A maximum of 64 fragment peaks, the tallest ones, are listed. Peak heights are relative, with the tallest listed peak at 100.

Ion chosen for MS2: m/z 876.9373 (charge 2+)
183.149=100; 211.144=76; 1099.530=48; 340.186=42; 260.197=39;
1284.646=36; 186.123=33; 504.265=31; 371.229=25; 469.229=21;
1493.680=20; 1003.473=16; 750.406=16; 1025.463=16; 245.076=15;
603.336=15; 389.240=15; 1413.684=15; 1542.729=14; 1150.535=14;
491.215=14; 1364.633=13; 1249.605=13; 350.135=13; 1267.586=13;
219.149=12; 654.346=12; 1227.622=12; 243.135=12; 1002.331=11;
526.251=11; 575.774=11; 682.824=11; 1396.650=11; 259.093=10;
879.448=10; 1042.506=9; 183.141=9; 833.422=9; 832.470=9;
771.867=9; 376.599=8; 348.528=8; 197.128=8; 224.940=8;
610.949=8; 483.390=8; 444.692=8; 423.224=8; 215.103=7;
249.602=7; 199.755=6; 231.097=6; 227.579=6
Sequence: PLEEGKGYEFVDEIK
Confidence: confident
Runners-up: -
Modifications: none; Formula: C80H121N17O27; Monoisotopic mass: 1751.8618 Da; Explained intensity: 83%; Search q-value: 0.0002; Source protein: Elongation factor G (fusA-1, Q8KAG9); Protein's organism: Chlorobaculum tepidum; Measured neutral mass: 1751.860 Da; Order taken from the database: P1-L2, I14-K15
Fragment assignments: y_2 = 260.197, y_3 = 389.240, y_4 = 504.265, y_5 = 603.336, y_6 = 750.406, y_7 = 879.448, y_8 = 1042.506, y_9 = 1099.530, y_10 = 1227.622, y_11 = 1284.646, y_12 = 1413.684, y_13 = 1542.729, y_13²⁺ = 771.867, b_2 = 211.144, b_3 = 340.186, b_4 = 469.229, b_5 = 526.251, b_6 = 654.346, b_9 = 1003.473, b_10 = 1150.535, b_10²⁺ = 575.774, b_11 = 1249.605, b_12 = 1364.633, b_12²⁺ = 682.824, b_13 = 1493.680, y_3-H2O = 371.229, y_12-NH3 = 1396.650, a_2 = 183.149, GK internal = 186.123, VD internal = 215.103, EE-CO internal = 231.097, LE internal = 243.135, DE internal = 245.076, EE internal = 259.093, GYE internal = 350.135, EFVD internal = 491.215

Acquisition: Species sampled: Chlorobaculum tepidum TLS. Conditions of this sample: material: whole cell lysate; time: 40 hours post incubation. The peptides result from digestion with trypsin. Peptides were fragmented with HCD.